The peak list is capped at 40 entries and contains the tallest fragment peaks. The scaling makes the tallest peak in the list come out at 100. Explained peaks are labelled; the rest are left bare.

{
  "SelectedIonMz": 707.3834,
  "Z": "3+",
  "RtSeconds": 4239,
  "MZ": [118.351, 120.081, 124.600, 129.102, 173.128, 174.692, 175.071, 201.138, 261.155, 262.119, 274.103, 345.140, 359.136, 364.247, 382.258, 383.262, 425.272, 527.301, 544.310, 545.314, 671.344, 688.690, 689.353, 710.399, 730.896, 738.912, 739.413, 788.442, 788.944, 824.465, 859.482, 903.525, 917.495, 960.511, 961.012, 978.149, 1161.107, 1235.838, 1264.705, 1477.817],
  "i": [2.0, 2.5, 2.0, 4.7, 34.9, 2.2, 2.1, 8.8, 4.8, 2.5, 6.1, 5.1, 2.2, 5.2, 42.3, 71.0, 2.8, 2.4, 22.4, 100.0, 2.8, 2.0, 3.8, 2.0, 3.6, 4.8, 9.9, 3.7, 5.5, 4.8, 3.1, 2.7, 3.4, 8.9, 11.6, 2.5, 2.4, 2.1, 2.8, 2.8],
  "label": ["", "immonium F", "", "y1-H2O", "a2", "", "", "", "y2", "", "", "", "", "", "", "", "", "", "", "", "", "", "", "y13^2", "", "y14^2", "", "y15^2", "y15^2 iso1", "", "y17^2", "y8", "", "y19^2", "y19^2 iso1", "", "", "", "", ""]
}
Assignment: SISDAAVGGVNFVKDKTGLNK (0.90)
PTMs: none
Explained intensity: 22%
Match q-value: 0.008
Observed mass: 2119.128 Da
Order not fixed by the main ion series: S1-I2, S3-D4, G9-V13, K14-L19, N20-K21

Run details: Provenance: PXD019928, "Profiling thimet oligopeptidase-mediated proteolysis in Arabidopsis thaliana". Source species: Arabidopsis thaliana. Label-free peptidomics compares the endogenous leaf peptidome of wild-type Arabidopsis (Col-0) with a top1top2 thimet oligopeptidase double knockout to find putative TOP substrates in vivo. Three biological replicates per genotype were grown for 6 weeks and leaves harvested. The sample: strain: Col-0; material: leaf (rosette); time: 6 weeks; extract: TCA/acetone extract, SCX peptide enrichment. The proteins had been digested by trypsin. Source instrument: Q Exactive HF-X.